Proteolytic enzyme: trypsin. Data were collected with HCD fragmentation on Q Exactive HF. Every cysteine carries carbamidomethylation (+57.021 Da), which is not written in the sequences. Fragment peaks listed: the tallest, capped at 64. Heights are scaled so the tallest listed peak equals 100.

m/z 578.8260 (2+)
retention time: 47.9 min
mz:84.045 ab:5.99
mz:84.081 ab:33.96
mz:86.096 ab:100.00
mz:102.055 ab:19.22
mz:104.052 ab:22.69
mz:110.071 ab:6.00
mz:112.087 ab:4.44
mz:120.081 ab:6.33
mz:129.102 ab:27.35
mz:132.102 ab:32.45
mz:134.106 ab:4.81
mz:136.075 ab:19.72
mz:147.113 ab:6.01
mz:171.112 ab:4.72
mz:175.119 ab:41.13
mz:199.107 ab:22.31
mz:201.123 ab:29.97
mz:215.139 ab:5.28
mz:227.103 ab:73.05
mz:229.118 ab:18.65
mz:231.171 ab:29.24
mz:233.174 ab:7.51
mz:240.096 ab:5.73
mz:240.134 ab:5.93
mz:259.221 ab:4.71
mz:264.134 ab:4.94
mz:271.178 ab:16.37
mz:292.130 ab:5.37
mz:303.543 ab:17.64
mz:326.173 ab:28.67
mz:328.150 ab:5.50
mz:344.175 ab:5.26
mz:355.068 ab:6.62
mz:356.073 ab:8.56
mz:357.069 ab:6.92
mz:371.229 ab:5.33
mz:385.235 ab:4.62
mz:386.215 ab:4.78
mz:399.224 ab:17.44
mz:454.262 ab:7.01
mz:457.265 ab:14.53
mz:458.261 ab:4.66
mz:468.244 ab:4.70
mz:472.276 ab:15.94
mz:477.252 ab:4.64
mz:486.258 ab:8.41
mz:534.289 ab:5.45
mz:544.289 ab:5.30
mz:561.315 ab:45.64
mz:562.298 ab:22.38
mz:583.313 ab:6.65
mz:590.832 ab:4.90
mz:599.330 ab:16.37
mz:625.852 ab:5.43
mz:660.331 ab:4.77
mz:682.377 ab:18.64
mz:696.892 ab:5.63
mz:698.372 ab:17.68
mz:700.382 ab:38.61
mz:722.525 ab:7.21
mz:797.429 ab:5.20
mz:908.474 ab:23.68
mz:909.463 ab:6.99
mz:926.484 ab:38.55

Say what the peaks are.
Imm-E-H2O 84.045 | Imm-K-NH3 84.081 | Imm-L/I 86.096 | Imm-E 102.055 | y1 132.102 | a2 201.123 | b2 229.118 | y2 231.171 | internal-PEV 326.173 | internal-TPE 328.150 | internal-KEL 371.229 | b7 2+ 399.224 | y4 457.265 | a4 458.261 | b4-H2O 468.244 | internal-KELT 472.276 | b4 486.258 | b5 599.330 | b6-H2O 682.377 | b6 700.382 | b7 797.429 | b8-H2O 908.474 | b8-NH3 909.463 | b8 926.484

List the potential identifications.
VEKELTPEVL (high)

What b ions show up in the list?
b2, b4, b5, b6, b7 and b8.

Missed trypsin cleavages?
1, C-terminal to K3.

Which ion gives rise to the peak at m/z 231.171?
Assignment for m/z 231.171: y2, i.e. the last 2 residues (VL), charge 1+.